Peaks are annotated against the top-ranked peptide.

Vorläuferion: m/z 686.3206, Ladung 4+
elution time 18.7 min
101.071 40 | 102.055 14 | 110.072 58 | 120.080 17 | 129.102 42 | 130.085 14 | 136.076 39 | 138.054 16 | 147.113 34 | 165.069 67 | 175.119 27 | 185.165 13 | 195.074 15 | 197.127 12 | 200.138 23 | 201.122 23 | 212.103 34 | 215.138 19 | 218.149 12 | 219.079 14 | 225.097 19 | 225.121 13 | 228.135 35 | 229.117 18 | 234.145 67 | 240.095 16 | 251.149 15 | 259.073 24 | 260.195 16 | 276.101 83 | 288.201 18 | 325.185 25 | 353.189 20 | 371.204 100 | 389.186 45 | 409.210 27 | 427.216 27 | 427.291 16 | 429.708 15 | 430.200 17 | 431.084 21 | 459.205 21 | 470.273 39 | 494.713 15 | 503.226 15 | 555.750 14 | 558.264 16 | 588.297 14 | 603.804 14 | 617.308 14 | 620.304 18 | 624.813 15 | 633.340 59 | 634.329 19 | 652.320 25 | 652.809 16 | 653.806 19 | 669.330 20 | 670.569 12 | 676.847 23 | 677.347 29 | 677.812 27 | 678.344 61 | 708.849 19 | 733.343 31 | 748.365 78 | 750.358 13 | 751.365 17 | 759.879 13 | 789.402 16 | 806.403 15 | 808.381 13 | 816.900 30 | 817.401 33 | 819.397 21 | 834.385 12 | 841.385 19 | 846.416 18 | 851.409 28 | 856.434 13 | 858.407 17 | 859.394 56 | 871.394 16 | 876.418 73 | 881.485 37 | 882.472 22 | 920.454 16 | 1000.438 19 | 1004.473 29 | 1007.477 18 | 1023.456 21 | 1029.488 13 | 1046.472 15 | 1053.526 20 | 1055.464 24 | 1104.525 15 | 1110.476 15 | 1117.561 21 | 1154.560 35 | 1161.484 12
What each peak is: 147.113: y1+, 234.145: y2+, 371.204: y3+, 470.273: y4+, 633.340: y5+, 748.365: y6+, 876.418: y7+, 1023.456: y8+, 1110.476: y9+, 555.750: y9++, 834.385: y14++, 276.101: b2+, 389.186: b3+, 503.226: b4+, 652.320: b11++, 708.849: b12++, 816.900: b14++, 1055.464: b18++, 129.102: y1-H2O+, 130.085: y1-NH3+, 353.189: y3-H2O+, 858.407: y7-H2O+, 859.394: y7-NH3+, 429.708: y7-H2O++, 430.200: y7-NH3++, 212.103: b2-CH4SO+, 259.073: b2-NH3+, 325.185: b3-CH4SO+, 920.454: b8-H2O+, 808.381: b14-NH3++, 851.409: b15-H2O++, 1046.472: b18-H2O++, 197.127: internal-LT-H2O, 200.138: internal-IN-CO, 201.122: internal-ID-CO, 215.138: internal-LT, 225.097: internal-HS, 228.135: internal-IN, 229.117: internal-ID, 251.149: internal-HI, 101.071: Imm-Q, 110.072: Imm-H, 136.076: Imm-Y, 817.401: b14++ iso1
ID: M[Oxidation]QINIQGHHIDLTDSM[Oxidation]QDYVHSK (99%)
Monoisotopic mass: 2741.2537 Da | Precursor error: -0.2 ppm | Share of listed intensity explained: 56% | Protein: Ribosome hibernation promoting factor (VC_2530, H9L4N9) | Location: 1-23 | Taxon: Vibrio cholerae

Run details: Derived from Vibrio cholerae O1 biovar El Tor str. N16961. Cleaved with trypsin. MS used: Orbitrap Fusion Lumos.